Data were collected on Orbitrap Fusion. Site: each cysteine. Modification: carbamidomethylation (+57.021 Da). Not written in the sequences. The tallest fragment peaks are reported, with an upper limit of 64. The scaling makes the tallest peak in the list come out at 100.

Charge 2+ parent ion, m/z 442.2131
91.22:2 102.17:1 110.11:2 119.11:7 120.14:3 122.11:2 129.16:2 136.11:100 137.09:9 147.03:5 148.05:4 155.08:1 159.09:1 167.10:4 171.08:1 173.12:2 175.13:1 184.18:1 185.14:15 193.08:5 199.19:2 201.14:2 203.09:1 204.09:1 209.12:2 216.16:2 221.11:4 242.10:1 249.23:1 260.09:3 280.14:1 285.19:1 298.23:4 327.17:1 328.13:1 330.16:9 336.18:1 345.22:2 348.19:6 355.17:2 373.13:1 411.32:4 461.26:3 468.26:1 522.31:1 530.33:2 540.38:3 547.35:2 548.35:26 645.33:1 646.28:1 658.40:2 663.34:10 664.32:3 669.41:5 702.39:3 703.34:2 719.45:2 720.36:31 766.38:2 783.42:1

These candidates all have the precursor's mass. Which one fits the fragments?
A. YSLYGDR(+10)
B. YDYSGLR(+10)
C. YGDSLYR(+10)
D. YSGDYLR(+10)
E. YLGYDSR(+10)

Choice C, YGDSLYR(+10). Matched b and y ions per candidate: 1 for A, 1 for B, 4 for C, 2 for D and 1 for E.

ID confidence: secure
Fragment matches:
- 348.19: y2 +YR(+10)
- 461.26: y3 +L
- 663.34: y5 +DS
- 720.36: y6 +G
- 645.33: y5-H2O
- 646.28: y5-NH3
- 703.34: y6-NH3